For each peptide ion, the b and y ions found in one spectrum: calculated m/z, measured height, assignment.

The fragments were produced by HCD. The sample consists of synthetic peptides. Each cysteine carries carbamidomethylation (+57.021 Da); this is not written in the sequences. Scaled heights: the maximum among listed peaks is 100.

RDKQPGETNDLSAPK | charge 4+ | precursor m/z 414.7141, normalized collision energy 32
* 147.113,15 <y1>
* 244.166,100 <y2>
* 264.648,2 <b4++>
* 272.135,8 <b2>
* 313.174,1 <b5++>
* 315.203,13 <y3>
* 341.685,4 <b6++>
* 381.179,1 <b10+++>
* 400.230,11 <b3>
* 402.235,64 <y4>
* 406.206,15 <b7++>
* 456.730,13 <b8++>
* 513.752,18 <b9++>
* 515.319,5 <y5>
* 528.289,30 <b4>
* 571.265,61 <b10++>
* 625.342,1 <b5>
* 630.346,2 <y6>
* 682.363,3 <b6>
* 811.406,6 <b7>

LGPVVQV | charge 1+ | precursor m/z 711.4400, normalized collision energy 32
* 171.113,3 <b2>
* 246.145,37 <y2>
* 268.166,50 <b3>
* 345.213,38 <y3>
* 367.234,100 <b4>
* 466.302,80 <b5>
* 541.334,56 <y5>
* 594.361,26 <b6>
* 598.356,8 <y6>

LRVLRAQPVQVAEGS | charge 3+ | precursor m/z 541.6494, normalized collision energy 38
* 106.050,24 <y1>
* 163.071,18 <y2>
* 270.192,2 <b2>
* 292.114,2 <y3>
* 355.245,1 <b6++>
* 419.275,13 <b7++>
* 467.801,2 <b8++>
* 517.335,30 <b9++>
* 581.364,100 <b10++>
* 630.899,40 <b11++>
* 666.417,33 <b12++>
* 730.938,19 <b13++>
* 759.449,4 <b14++>

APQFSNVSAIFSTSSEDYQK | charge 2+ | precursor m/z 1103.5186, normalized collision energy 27
* 147.113,5 <y1>
* 169.097,8 <b2>
* 275.171,5 <y2>
* 297.156,18 <b3>
* 438.235,21 <y3>
* 444.224,21 <b4>
* 531.256,18 <b5>
* 553.262,13 <y4>
* 645.299,16 <b6>
* 682.304,8 <y5>
* 744.367,37 <b7>
* 769.336,16 <y6>
* 831.400,13 <b8>
* 856.368,24 <y7>
* 902.437,16 <b9>
* 957.416,21 <y8>
* 1015.521,26 <b10>
* 1019.474,5 <y18++>
* 1044.448,47 <y9>
* 1068.000,21 <y19++>
* 1162.589,8 <b11>
* 1191.516,89 <y10>
* 1304.600,37 <y11>
* 1375.638,29 <y12>
* 1462.670,100 <y13>
* 1561.738,18 <y14>
* 1675.781,13 <y15>
* 1762.813,26 <y16>

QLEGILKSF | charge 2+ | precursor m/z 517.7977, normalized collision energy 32
* 166.086,100 <y1>
* 242.150,24 <b2>
* 253.118,77 <y2>
* 371.193,15 <b3>
* 381.213,96 <y3>
* 428.214,11 <b4>
* 435.258,13 <b8++>
* 494.297,93 <y4>
* 664.403,60 <y6>
* 793.445,44 <y7>

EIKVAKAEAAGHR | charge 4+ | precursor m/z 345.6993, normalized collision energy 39
* 156.593,49 <y2++>
* 175.119,100 <y1>
* 185.103,26 <y3++>
* 220.622,19 <y4++>
* 256.140,8 <y5++>
* 312.178,21 <y2>
* 356.180,1 <y7++>
* 369.199,54 <y3>
* 420.228,2 <y8++>
* 440.236,35 <y4>
* 455.746,1 <y9++>
* 511.274,37 <y5>
* 640.316,14 <y6>
* 711.353,21 <y7>
* 839.448,2 <y8>
* 910.485,2 <y9>